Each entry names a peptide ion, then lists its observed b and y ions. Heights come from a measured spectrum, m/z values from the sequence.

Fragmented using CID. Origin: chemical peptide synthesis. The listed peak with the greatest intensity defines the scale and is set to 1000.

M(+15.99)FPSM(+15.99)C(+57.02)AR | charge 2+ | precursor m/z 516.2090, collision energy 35
175.119  70 = y1
246.156  10 = y2
277.115  20 = y4^2
295.111  230 = b2
369.157  210 = y6^2
392.164  90 = b3
406.187  40 = y3
442.691  20 = y7^2
479.196  20 = b4
553.222  20 = y4
626.231  30 = b5
640.254  50 = y5
737.307  1000 = y6
786.262  20 = b6
857.299  60 = b7
884.375  50 = y7

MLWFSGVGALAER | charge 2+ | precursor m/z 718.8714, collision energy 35
245.132  50 = b2
304.162  70 = y2
358.208  10 = y7^2
375.199  210 = y3
386.719  50 = y8^2
430.235  20 = y9^2
431.211  250 = b3
488.283  230 = y4
559.320  240 = y5
578.280  150 = b4
596.809  660 = y11^2
616.341  1000 = y6
653.351  50 = y12^2
665.312  170 = b5
722.333  10 = b6
772.431  510 = y8
821.401  460 = b7
859.463  610 = y9
878.423  90 = b8
949.460  130 = b9
1006.532  500 = y10
1062.544  160 = b10
1133.581  80 = b11
1192.611  210 = y11
1262.624  50 = b12

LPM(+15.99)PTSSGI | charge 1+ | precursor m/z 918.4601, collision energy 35
358.180  20 = b3
363.187  40 = y4
455.232  30 = b4
464.235  30 = y5
556.280  110 = b5
561.288  1000 = y6
643.312  120 = b6
708.323  330 = y7
730.344  110 = b7
787.365  350 = b8
805.376  440 = y8

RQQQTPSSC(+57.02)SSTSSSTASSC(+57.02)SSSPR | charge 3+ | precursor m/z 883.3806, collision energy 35
271.146  65 = b4^2
359.204  234 = y3
413.226  39 = b3
434.185  52 = y8^2
446.236  117 = y4
533.268  338 = y5
537.243  65 = b9^2
541.284  169 = b4
563.743  91 = y11^2
580.759  273 = b10^2
624.275  91 = b11^2
642.332  559 = b5
674.799  52 = b12^2
693.298  403 = y6
718.315  91 = b13^2
744.815  65 = y15^2
761.831  428 = b14^2
780.331  896 = y7
788.331  169 = y16^2
805.347  364 = b15^2
826.417  247 = b7
855.871  1000 = b16^2
867.362  883 = y8
868.346  714 = y17^2
911.863  52 = y18^2
913.449  117 = b8
934.906  299 = b18^2
938.400  506 = y9
978.422  325 = b19^2
1003.905  545 = y20^2
1039.447  273 = y10
1054.429  52 = y21^2
1058.437  195 = b20^2
1073.479  39 = b9
1101.953  273 = b21^2
1126.479  221 = y11
1145.469  831 = b22^2
1160.511  39 = b10
1188.985  792 = b23^2
1213.511  156 = y12
1300.543  169 = y13
1348.591  26 = b12
1522.655  39 = b14

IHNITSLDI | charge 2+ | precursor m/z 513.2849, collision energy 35
247.129  380 = y2
251.150  20 = b2
360.213  60 = y3
365.193  40 = b3
390.224  50 = b7^2
447.245  140 = y4
447.738  1000 = b8^2
456.743  130 = y8^2
478.277  170 = b4
548.293  110 = y5
579.325  190 = b5
666.357  100 = b6
775.420  20 = y7
779.441  510 = b7
894.468  520 = b8

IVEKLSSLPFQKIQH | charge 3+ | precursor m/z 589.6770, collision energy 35
213.160  50 = b2
235.652  10 = b4^2
284.135  20 = y2
327.190  10 = y5^2
342.202  20 = b3
397.219  60 = y3
400.724  30 = y6^2
435.768  10 = b8^2
449.251  1000 = y7^2
470.297  60 = b4
484.295  50 = b9^2
505.793  70 = y8^2
525.314  140 = y4
549.309  50 = y9^2
557.829  30 = b10^2
583.381  10 = b5
592.825  20 = y10^2
649.367  270 = y11^2
653.373  150 = y5
670.413  50 = b6
685.906  20 = b12^2
713.414  190 = y12^2
742.448  160 = b13^2
757.445  110 = b7
777.936  680 = y13^2
800.441  120 = y6
806.477  270 = b14^2
827.470  140 = y14^2
870.529  360 = b8
897.494  300 = y7
1010.578  10 = y8
1114.651  10 = b10
1242.709  10 = b11

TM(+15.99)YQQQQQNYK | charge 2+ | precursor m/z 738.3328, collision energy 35
249.090  330 = b2
310.176  200 = y2
412.154  240 = b3
424.219  420 = y3
532.760  30 = y8^2
540.212  290 = b4
552.278  460 = y4
614.291  290 = y9^2
668.271  290 = b5
680.336  690 = y5
687.809  100 = y10^2
796.329  250 = b6
808.395  610 = y6
924.388  220 = b7
936.453  740 = y7
1052.447  190 = b8
1064.512  430 = y8
1166.490  150 = b9
1227.575  1000 = y9
1329.553  170 = b10

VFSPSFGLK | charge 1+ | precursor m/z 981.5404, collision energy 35
317.218  50 = y3
431.229  30 = b4
464.287  140 = y4
518.261  10 = b5
551.319  70 = y5
648.372  1000 = y6
665.329  40 = b6
722.351  40 = b7
735.404  580 = y7
835.435  160 = b8
882.472  80 = y8

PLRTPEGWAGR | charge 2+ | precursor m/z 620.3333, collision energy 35
211.144  56 = b2
232.140  28 = y2
303.178  42 = y3
367.245  292 = b3
386.690  28 = y7^2
468.293  139 = b4
469.248  111 = b8^2
489.257  69 = y4
504.767  69 = b9^2
515.265  292 = y9^2
533.277  69 = b10^2
546.278  1000 = y5
565.346  42 = b5
571.807  83 = y10^2
675.321  42 = y6
694.388  722 = b6
751.410  97 = b7
772.374  931 = y7
873.421  778 = y8
937.489  167 = b8
1008.526  167 = b9
1029.522  14 = y9
1065.548  250 = b10

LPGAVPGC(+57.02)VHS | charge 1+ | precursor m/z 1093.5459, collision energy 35
502.208  20 = y4
559.229  20 = y5
656.282  1000 = y6
752.376  70 = b8
755.350  60 = y7
826.388  60 = y8
851.444  170 = b9
883.409  680 = y9
980.462  60 = y10
988.503  360 = b10

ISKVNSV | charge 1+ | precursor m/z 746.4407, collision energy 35
329.218  250 = b3
418.230  40 = y4
428.287  1000 = b4
542.330  570 = b5
546.325  460 = y5
629.362  870 = b6
633.357  140 = y6